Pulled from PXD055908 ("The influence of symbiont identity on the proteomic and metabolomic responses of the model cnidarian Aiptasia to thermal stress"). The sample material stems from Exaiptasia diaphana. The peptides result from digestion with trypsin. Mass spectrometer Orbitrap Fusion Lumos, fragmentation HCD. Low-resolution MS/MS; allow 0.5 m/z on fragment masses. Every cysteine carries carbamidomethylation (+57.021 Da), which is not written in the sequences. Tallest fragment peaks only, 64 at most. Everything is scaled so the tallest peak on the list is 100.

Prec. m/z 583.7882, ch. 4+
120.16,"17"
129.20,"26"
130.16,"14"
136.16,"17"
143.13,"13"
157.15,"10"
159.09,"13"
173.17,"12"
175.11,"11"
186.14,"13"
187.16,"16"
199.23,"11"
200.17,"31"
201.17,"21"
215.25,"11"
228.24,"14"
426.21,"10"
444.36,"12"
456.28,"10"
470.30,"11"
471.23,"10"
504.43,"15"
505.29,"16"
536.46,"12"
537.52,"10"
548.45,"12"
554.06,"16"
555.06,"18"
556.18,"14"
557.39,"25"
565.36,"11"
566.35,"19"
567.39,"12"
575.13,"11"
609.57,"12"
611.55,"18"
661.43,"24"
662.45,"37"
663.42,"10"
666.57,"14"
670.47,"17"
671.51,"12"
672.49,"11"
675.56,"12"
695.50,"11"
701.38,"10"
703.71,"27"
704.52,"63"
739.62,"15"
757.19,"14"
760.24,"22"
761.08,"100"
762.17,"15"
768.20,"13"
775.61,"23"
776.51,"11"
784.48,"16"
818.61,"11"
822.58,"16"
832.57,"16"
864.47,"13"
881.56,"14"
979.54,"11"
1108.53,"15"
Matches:
  KAEDILNAAGQLEDYNHFQR (0.99)
PTMs: none | Calculated monoisotopic mass: 2331.1244 Da | Bonds covered: 13 of 19 | Source protein: Glutaminyl-peptide cyclotransferase (A0A913YS92) | Position in protein: 259-278 | Species: Exaiptasia diaphana | Order not fixed by the main ion series: K1-A2, E3-D4, A9-G10, N16-Q19
Assigned peaks:
  175.11 y_1+
  701.38 y_5+
  864.47 y_6+
  979.54 y_7+
  1108.53 y_8+
  611.55 y_9++
  675.56 y_10++
  739.62 y_12++
  200.17 b_2+
  444.36 b_4+
  557.39 b_5+
  670.47 b_6+
  784.48 b_7+
  157.15 y_1-H2O+
  426.21 b_4-H2O+
  555.06 y_8++ or y_14+++
  120.16 imm(F)
  136.16 imm(Y)